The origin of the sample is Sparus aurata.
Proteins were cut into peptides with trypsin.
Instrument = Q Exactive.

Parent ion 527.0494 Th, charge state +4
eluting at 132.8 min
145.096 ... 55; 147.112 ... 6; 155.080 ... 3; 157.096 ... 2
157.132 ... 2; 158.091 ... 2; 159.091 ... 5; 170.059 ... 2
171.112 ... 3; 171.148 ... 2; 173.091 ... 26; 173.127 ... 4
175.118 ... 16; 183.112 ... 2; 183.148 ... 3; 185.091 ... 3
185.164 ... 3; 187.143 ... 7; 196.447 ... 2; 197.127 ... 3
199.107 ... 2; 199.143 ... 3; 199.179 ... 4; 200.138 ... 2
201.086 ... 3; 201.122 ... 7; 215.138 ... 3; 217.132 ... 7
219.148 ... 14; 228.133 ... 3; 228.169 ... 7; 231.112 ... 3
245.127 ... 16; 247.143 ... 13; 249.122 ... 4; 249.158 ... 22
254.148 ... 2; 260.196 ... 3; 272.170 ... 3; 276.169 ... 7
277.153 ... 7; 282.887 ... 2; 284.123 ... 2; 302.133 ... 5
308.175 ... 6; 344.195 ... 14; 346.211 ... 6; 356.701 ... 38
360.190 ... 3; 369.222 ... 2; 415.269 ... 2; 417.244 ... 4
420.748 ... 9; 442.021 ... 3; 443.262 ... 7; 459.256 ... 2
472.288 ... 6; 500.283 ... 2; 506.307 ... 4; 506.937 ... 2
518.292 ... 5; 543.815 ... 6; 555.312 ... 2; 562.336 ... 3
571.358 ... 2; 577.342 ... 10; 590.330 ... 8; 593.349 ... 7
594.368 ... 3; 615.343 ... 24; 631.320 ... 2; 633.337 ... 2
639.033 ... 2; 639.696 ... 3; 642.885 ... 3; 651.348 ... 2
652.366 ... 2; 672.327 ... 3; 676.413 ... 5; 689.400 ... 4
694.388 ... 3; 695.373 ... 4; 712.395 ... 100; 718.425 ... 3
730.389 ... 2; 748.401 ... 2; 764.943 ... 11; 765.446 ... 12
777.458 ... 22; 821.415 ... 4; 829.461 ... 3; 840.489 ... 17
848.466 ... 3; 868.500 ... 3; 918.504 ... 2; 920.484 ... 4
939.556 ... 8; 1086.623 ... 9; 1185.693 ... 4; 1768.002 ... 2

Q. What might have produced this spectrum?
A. TAEFKPFVVFVKPPTIER
Conf.: 0.99

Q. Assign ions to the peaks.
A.
mz,ion
145.10,a2
155.08,b2-H2O
158.09,y1-NH3
171.11,PT-CO internal
171.15,VV-CO internal
173.09,b2
175.12,y1
187.14,TI-CO internal
197.13,TI-H2O internal
199.11,PT internal
199.14,VV internal
201.09,AE internal
215.14,TI internal
217.13,PF-CO internal
219.15,FV-CO internal
228.17,VK internal
245.13,PF internal
247.14,FV internal
276.17,FK internal
284.12,b3-H2O
302.13,b3
308.18,y5^2
344.20,PFV internal
346.21,FVV internal
356.70,y6^2
417.24,y3
420.75,y7^2
443.26,PFVV internal
472.29,KPFV internal
500.28,y4-H2O
518.29,y4
543.82,y9^2
590.33,PFVVF internal
593.35,y10^2
615.34,y5
642.89,y11^2
689.40,PFVVFV internal
694.39,y6-H2O
695.37,y6-NH3
712.40,y6
764.94,y13^2
765.45,y13^2 iso1
821.42,b7
840.49,y7
920.48,b8
939.56,y8
1086.62,y9
1185.69,y10

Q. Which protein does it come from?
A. MAGUK p55 scaffold protein 7a (MPP7, A0A671YN75), residues 515 to 532.

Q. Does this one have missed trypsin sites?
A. No missed cleavages.

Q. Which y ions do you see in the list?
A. y1, y3, y4, y5, y6, y7, y8, y9, y10, y11 and y13.

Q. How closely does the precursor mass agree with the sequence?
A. With a calculated m/z of 527.0503, the error comes to -1.7 ppm.